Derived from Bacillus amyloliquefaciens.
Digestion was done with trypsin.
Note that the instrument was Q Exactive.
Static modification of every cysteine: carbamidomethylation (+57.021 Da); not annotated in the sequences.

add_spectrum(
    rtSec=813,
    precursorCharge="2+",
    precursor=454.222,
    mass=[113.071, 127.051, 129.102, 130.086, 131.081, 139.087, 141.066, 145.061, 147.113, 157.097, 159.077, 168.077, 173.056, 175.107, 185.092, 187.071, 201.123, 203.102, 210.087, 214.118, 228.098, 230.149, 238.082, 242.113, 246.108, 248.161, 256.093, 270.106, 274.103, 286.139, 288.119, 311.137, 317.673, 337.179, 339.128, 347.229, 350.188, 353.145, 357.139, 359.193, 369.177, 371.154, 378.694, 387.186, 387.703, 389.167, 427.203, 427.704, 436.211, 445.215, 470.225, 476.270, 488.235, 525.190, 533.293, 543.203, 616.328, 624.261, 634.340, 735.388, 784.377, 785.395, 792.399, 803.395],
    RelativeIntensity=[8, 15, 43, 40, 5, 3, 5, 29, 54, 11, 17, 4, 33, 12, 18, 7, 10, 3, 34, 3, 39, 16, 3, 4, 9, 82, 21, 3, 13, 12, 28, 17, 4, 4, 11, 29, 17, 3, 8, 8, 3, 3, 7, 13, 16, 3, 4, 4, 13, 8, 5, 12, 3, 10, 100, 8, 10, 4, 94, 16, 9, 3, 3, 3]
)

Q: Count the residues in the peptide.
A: Length: 9 residues.

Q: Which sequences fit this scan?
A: SGETGEISK
Confidence: very strong, 99%

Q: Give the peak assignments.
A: 147.113 -> y1; 347.229 -> y3; 476.270 -> y4; 533.293 -> y5; 634.340 -> y6; 317.673 -> y6++; 145.061 -> b2; 274.103 -> b3; 129.102 -> y1-H2O; 130.086 -> y1-NH3; 616.328 -> y6-H2O; 127.051 -> b2-H2O; 256.093 -> b3-H2O; 357.139 -> b4-H2O; 543.203 -> b6-H2O; 246.108 -> a3; 445.215 -> prec-H2O++; 131.081 -> int(TG-CO); 141.066 -> int(TG-H2O); 159.077 -> int(TG); 187.071 -> int(GE); 201.123 -> int(IS); 270.106 -> int(GET-H2O); 288.119 -> int(GET); 387.186 -> int(GEIS)